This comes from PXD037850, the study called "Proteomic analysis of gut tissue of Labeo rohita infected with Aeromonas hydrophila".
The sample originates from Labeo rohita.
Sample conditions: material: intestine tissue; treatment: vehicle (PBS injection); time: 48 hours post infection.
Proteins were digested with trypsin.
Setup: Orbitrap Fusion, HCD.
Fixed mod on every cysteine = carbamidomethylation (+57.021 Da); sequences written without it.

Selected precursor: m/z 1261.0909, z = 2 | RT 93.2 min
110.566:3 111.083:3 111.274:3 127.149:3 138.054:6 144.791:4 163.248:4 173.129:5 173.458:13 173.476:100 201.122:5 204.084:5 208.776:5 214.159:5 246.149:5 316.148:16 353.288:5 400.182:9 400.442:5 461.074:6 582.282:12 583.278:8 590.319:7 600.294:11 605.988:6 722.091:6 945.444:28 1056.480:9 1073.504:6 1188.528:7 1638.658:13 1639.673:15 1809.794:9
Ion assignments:
y8: 945.444
y9 +Q: 1073.504
y10 +D: 1188.528
b2 +SI: 201.122
b3 +D: 316.148
b6 +VNA: 600.294
y9-NH3: 1056.480
b6-H2O: 582.282
a2: 173.129
internal DVNA: 400.182
Leading candidate: SIDVNAIGIGDMFDQPEENESLK
How sure: fairly confident, 90%
PTMs: none; Molecular formula: C107H169N27O41S; Theoretical neutral mass: 2520.1690 Da; Error: -0.7 ppm; Intensity explained: 31%; Backbone bonds with an ion: 6 of 22; Protein: Phosphorylase b kinase regulatory subunit (ROHU_015029, A0A498NR97); Protein positions: 726-748; Taxon: Labeo rohita; Neutral mass: 2520.167 Da